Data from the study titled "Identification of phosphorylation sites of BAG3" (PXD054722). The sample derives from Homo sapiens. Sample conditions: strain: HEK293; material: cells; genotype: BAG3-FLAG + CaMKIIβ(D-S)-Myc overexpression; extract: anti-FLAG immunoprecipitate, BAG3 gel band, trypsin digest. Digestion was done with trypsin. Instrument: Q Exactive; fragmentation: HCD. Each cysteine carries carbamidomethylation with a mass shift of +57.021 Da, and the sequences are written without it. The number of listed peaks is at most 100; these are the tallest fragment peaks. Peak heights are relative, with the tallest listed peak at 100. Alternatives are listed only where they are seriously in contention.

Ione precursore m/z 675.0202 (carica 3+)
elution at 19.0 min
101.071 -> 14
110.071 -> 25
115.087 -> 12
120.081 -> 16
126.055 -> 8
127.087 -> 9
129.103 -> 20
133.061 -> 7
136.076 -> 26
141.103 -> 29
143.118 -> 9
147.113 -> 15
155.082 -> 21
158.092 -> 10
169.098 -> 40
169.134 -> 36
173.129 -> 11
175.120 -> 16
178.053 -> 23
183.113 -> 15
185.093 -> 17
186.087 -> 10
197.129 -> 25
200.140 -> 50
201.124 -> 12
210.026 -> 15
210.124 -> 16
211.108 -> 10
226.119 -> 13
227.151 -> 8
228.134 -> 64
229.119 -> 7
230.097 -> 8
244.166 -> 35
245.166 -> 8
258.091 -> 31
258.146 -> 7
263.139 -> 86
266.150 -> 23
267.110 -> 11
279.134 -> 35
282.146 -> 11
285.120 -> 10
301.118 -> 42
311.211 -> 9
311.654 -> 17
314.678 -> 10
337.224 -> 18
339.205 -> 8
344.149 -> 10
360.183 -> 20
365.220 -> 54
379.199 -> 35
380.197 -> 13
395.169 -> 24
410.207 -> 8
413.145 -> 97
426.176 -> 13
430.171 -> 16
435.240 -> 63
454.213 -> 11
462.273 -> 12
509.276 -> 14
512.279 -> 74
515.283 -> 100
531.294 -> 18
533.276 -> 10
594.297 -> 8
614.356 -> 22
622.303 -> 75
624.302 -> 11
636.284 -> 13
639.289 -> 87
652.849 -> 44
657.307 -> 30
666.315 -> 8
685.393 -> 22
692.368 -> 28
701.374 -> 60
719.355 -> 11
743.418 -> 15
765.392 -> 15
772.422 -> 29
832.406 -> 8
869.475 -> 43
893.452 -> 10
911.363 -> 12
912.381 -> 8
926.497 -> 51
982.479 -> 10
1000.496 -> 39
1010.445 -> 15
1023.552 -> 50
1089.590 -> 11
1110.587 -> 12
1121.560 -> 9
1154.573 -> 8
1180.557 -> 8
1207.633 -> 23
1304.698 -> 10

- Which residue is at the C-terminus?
  Lysine, i.e. K.

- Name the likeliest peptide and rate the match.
  PAPVPCPPPSPGPSAVPSSPK (probable, 90%)

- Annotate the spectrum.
  * 147.113 = y1+
* 244.166 = y2+
* 515.283 = y5+
* 258.146 = y5++
* 614.356 = y6+
* 685.393 = y7+
* 772.422 = y8+
* 869.475 = y9+
* 435.240 = y9++
* 926.497 = y10+
* 1023.552 = y11+
* 512.279 = y11++
* 1110.587 = y12+
* 1207.633 = y13+
* 1304.698 = y14+
* 652.849 = y14++
* 701.374 = y15++
* 169.098 = b2+
* 266.150 = b3+
* 365.220 = b4+
* 462.273 = b5+
* 622.303 = b6+
* 719.355 = b7+
* 1000.496 = b10+
* 1154.573 = b12+
* 129.103 = y1-H2O+
* 692.368 = y15-H2O++
* 982.479 = b10-H2O+
* 141.103 = a2+
* 337.224 = a4+
* 127.087 = int PG-CO
* 155.082 = int PG
* 169.134 = int PV-CO
* 185.093 = int PS
* 197.129 = int PV
* 230.097 = int PC-CO
* 258.091 = int PC
* 282.146 = int PPS
* 379.199 = int PPPS
* 410.207 = int PGPSA
* 454.213 = int PVPC
* 509.276 = int PGPSAV
* 533.276 = int PPPSPG
* 636.284 = int PCPPPS